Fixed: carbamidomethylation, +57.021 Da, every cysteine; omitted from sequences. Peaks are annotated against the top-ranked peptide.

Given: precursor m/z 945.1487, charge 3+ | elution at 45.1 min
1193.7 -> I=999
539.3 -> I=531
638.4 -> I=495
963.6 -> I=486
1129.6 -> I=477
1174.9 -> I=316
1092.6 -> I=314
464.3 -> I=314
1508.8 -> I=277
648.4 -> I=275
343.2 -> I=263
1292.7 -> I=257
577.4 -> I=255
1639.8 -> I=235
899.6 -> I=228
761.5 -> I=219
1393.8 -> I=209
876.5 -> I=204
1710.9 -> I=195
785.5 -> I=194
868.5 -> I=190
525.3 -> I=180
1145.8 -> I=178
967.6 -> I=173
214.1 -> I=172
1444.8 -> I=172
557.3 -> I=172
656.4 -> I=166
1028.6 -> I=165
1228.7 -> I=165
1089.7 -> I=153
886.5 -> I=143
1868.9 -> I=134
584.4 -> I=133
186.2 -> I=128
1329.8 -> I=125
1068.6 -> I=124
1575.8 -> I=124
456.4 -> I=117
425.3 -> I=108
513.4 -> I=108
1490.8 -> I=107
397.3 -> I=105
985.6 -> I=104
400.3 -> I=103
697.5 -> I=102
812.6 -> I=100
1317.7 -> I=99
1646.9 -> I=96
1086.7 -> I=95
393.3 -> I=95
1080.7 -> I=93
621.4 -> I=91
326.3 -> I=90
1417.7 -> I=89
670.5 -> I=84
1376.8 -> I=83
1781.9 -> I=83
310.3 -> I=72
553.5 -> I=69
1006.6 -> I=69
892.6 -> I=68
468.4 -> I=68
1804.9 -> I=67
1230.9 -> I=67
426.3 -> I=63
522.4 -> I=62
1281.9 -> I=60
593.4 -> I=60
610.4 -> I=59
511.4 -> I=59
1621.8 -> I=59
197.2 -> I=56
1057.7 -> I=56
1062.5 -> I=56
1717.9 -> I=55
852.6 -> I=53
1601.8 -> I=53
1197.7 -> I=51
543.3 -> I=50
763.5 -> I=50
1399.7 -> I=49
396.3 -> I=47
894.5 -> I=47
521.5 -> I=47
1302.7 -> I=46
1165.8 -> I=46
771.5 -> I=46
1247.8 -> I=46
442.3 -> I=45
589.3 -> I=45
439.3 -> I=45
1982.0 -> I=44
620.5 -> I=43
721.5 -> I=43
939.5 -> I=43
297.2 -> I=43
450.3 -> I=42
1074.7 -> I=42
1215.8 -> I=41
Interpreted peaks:
ion	m/z
y3 +M[Oxidation]AR	393.3
y4 +A	464.3
y5 +I	577.4
y6 +A	648.4
y7 +L	761.5
y8 +D	876.5
y9 +S	963.6
y10 +E	1092.6
y11 +T	1193.7
y12 +V	1292.7
y13 +T	1393.8
y13^2	697.5
y14 +D	1508.8
y15 +M	1639.8
y16 +A	1710.9
y17 +A	1781.9
y18 +S	1868.9
y19 +L	1982.0
y21^2 +PV	1089.7
b2 +NV	214.1
b3 +E	343.2
b4 +L	456.4
b5 +T	557.3
b6 +V	656.4
b8 +PV	852.6
b15^2	771.5
y10-18	1074.7
y13-17	1376.8
y14-18	1490.8
y15-18	1621.8
y21-18^2	1080.7
b3-17	326.3
b5-18	539.3
b6-18	638.4
a2	186.2
Sequences that fit:
1. NVELTVPVLSAAMDTVTESDLAIAM[Oxidation]AR (high, 99%)
Elemental formula: C120H205N31O43S2; Calculated mass: 2832.4249 Da; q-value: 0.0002; Measured neutral mass: 2832.424 Da

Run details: Sample details: run type: fraction series; organism: Candidatus Nanohaloarchaeum antarcticus with Halorubrum lacusprofundi (enrichment co-culture); material: cells (whole cell protein extract); extract: SDS-PAGE gel slice, in-gel trypsin digest; fraction: gel slice 52-95 kDa. Cleaved with trypsin. The data come from Orbitrap Fusion Lumos. MS2 resolution: low (0.5 m/z tolerance).